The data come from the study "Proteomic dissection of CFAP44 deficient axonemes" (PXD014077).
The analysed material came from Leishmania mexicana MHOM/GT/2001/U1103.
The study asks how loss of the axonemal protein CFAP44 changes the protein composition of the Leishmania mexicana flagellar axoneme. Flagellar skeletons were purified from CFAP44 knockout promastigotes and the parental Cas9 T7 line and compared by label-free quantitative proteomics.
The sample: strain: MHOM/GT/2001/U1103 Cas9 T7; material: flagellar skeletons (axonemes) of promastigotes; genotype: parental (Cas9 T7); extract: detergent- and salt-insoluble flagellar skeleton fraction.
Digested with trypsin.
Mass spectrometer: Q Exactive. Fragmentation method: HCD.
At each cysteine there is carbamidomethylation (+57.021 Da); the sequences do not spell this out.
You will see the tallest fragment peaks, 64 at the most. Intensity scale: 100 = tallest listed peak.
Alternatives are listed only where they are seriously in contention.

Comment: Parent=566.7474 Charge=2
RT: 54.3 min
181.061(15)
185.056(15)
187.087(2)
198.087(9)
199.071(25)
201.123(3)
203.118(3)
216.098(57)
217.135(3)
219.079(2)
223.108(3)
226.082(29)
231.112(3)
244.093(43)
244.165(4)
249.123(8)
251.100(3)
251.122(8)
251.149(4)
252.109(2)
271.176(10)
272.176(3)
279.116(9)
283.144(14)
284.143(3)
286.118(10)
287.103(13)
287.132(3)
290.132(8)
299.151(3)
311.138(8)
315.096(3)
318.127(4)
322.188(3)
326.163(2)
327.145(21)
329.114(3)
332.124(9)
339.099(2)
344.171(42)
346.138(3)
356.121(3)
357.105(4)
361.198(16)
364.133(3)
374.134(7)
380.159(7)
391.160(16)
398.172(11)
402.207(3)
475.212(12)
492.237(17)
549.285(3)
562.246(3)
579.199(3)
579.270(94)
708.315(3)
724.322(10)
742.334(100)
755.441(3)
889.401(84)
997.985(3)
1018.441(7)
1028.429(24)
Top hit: NEFYSMWR
Probability: 99%
Modified residues: none | Formula: C52H69N13O14S | Monoisotopic mass: 1131.4808 Da | Intensity explained: 69% | Backbone bonds with an ion: 6 of 7 | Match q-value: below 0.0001 | Source protein: Squalene monooxygenase (LMXM_13_1620, E9API6) | Residues: 528-535 | Organism: Leishmania mexicana | Observed mass: 1131.480 Da
Annotated peaks: 216.10: a2; 219.08: SM internal; 226.08: b2-18; 244.09: b2; 283.14: FY-28 internal; 290.13: MW-28 internal; 311.14: FY internal; 318.13: MW internal; 344.17: y2-17; 361.20: y2; 374.13: b3-17; 380.16: FYS-18 internal; 391.16: b3; 398.17: FYS internal; 475.21: y3-17; 492.24: y3; 562.25: y4-17; 579.27: y4; 724.32: y5-18; 742.33: y5; 889.40: y6; 1018.44: y7